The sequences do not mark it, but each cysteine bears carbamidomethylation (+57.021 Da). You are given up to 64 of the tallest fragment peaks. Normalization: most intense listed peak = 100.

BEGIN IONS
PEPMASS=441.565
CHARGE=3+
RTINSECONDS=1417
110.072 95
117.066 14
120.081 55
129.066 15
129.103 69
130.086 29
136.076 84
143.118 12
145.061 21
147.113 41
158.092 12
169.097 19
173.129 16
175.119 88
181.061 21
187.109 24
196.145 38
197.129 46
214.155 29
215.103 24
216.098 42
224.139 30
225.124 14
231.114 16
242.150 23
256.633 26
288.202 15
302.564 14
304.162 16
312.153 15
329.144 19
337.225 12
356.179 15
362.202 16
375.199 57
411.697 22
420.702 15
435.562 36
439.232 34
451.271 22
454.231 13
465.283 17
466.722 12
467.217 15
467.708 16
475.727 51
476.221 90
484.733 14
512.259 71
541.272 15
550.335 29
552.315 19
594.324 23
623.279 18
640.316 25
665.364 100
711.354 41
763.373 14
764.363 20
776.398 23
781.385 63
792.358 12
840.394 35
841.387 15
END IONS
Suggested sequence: QLIQEAQHAER, secure
Chemical formula: C55H91N19O19
Calculated mass: 1321.6739 Da
Source protein: Uncharacterized protein (GEV33_006530, A0A8J6LJR7)
Protein positions: 72-82
Observed mass: 1321.673 Da
Annotation: 175.119 y1; 304.162 y2; 375.199 y3; 512.259 y4; 256.633 y4++; 640.316 y5; 711.354 y6; 356.179 y6++; 840.394 y7; 420.702 y7++; 484.733 y8++; 541.272 y9++; 242.150 b2; 158.092 y1-NH3; 411.697 y7-H2O++; 475.727 y8-H2O++; 476.221 y8-NH3++; 224.139 b2-H2O; 225.124 b2-NH3; 337.225 b3-H2O; 465.283 b4-H2O; 594.324 b5-H2O; 665.364 b6-H2O; 214.155 a2; 435.562 prec-H2O+++; 329.144 int(QEA); 110.072 imm. H

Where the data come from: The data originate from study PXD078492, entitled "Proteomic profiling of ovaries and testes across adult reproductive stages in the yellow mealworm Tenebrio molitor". The sample derives from Tenebrio molitor. Experimental condition: material: ovary; time: 1 days post-eclosion. Proteins were cut into peptides with trypsin. These are HCD spectra acquired on Q Exactive HF.